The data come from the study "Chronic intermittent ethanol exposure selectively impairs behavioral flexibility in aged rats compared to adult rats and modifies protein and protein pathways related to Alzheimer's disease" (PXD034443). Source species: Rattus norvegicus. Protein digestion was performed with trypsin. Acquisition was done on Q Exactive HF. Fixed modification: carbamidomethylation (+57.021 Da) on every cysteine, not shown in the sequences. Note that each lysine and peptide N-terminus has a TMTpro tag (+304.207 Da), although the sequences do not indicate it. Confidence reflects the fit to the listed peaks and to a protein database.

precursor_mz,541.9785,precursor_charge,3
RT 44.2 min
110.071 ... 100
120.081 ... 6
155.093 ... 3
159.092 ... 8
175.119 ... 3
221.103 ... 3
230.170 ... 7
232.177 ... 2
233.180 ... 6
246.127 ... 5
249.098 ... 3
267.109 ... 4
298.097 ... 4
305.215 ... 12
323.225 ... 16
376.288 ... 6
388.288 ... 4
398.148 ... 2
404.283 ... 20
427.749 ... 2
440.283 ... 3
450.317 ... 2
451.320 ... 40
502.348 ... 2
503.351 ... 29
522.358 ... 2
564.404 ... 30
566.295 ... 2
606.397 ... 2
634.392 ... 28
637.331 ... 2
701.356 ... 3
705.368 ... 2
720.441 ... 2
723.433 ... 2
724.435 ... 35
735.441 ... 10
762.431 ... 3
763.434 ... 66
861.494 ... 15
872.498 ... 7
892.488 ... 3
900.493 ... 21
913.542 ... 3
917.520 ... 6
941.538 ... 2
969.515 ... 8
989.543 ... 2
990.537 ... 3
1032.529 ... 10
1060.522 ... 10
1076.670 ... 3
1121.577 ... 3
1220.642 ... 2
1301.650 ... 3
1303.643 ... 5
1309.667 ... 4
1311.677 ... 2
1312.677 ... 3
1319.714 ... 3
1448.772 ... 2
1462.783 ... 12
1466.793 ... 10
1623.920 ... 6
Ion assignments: 451.320 [y1 +K]; 564.404 [y2 +L]; 724.435 [y3 +C]; 861.494 [y4 +H]; 990.537 [y5 +E]; 1121.577 [y6 +M]; 1220.642 [y7 +V]; 404.283 [b1 +V]; 503.351 [b2 +V]; 634.392 [b3 +M]; 763.434 [b4 +E]; 900.493 [b5 +H]; 1060.522 [b6 +C]; 376.288 [a1]; 606.397 [a3]; 735.441 [a4]; 872.498 [a5]; 1032.529 [a6]; 1623.920 [prec]; 249.098 [int EH-18]; 267.109 [int EH]; 298.097 [int HC]; 398.148 [int MEH]; 110.071 [imm(H)]; 305.215 [cleaved tag]
Top hit: VVMEHCLK, firm
Formula: C59[13C]14H124N14[15N]4O18S2
Calculated monoisotopic mass: 1622.9134 Da
Error: +0.2 ppm
Share of listed intensity explained: 75%
Backbone bonds with an ion: 7 of 7
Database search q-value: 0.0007
Measured neutral mass: 1622.914 Da
Specificity: one end was not made by the enzyme
Order not fixed by the main ion series: none